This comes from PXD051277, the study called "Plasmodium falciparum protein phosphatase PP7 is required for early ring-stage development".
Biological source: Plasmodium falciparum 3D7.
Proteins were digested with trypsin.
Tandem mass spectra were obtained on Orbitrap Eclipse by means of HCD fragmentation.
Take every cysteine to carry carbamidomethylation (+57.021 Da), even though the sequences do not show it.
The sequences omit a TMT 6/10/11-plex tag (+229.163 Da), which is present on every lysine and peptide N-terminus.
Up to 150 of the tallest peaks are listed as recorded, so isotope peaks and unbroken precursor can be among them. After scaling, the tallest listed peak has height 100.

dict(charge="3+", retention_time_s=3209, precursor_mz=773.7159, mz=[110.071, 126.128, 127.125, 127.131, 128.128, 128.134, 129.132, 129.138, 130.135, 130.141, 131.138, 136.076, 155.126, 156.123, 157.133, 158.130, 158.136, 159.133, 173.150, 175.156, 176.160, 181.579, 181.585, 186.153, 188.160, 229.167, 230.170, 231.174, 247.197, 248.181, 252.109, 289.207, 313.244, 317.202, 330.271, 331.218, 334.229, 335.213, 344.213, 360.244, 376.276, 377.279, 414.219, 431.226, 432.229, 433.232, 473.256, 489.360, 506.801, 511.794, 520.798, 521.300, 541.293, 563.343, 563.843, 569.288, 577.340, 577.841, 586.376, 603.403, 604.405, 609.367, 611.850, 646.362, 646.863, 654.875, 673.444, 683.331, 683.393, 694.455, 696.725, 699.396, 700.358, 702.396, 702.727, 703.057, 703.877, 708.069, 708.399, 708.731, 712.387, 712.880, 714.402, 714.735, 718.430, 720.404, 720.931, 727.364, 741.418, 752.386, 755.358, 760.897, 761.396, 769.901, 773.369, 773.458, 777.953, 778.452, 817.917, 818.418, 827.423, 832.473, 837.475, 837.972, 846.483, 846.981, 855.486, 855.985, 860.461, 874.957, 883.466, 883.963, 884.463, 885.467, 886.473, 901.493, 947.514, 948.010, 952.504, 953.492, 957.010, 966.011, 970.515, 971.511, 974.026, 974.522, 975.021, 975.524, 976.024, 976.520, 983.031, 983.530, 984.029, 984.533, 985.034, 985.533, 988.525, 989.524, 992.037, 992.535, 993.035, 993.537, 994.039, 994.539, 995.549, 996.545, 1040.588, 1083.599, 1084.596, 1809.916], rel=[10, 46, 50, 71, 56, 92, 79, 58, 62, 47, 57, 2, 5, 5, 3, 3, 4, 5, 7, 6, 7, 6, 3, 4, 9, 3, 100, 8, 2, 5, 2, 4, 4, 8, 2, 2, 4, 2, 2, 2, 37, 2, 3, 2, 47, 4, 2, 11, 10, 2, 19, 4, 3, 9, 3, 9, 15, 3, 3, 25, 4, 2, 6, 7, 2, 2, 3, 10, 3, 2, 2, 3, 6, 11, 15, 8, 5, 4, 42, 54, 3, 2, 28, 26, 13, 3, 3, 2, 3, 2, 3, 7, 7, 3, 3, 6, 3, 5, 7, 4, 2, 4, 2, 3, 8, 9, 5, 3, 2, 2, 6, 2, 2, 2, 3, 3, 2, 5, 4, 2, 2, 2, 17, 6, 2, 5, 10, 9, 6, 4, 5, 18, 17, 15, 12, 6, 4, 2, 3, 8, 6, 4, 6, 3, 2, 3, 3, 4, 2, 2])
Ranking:
* SDHNKLS(ph)S(ph)NDNIK - near certain, 99%
Modifications: phosphorylation on S7 and phosphorylation on S8 | Molecular formula: C83[13C]12H160N23[15N]3O36P2 | Matched intensity: 60% | Protein: CSC1-like protein, putative (PF3D7_1250200, Q8I4T2) | Location: 337-349 | Measured neutral mass: 2318.126 Da
Assigned peaks:
  376.276 y1
  489.360 y2
  603.403 y3
  718.430 y4
  832.473 y5
  317.202 b1
  432.229 b2
  569.288 b3
  683.331 b4
  1040.588 b5
  520.798 b5++
  577.340 b6++
  586.376 y3-NH3
  901.493 y6-H3PO4
  414.219 b2-H2O
  511.794 b5-H2O++
  611.850 b7-H3PO4++
  289.207 a1
  541.293 a3
  609.367 HNK internal
  752.386 NKLS(ph) internal
  110.071 immonium H
  230.170 tag ion
  126.128 reporter
  127.125 reporter
  127.131 reporter
  128.128 reporter
  128.134 reporter
  129.132 reporter
  129.138 reporter
  130.135 reporter
  130.141 reporter
  131.138 reporter
  231.174 tag ion isotope
  377.279 y1 isotope
  433.232 b2 isotope
  521.300 b5++ isotope
  577.841 b6++ isotope
  604.405 y3 isotope